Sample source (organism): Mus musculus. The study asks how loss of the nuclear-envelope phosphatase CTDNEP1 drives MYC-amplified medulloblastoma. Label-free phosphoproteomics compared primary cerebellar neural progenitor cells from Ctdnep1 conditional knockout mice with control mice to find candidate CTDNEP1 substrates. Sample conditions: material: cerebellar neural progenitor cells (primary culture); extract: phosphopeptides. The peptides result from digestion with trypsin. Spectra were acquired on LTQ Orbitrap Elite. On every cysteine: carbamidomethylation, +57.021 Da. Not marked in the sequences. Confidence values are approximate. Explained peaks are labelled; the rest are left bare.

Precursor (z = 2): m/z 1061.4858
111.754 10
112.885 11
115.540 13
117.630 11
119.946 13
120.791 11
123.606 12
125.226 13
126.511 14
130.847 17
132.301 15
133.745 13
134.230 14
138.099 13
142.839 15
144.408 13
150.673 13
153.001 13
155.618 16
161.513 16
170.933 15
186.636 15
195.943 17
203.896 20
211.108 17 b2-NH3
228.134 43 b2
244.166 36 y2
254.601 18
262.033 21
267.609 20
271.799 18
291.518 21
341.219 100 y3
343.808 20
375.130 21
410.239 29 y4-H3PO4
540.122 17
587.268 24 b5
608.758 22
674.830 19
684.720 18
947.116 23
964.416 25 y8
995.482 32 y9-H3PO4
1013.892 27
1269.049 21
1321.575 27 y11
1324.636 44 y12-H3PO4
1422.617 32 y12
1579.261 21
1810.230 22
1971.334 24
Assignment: LNETELTDLEAQQES(+79.97)PPK, probability 0.99
Formula: C86H141N22O38P; Theoretical neutral mass: 2120.9515 Da; Precursor error: +2.6 ppm; Cleavages seen: 7 of 17; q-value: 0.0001; Measured neutral mass: 2120.957 Da; Residues the ladder does not order: L1-N2, E3-E5, D8-E10, A11-S15, P17-K18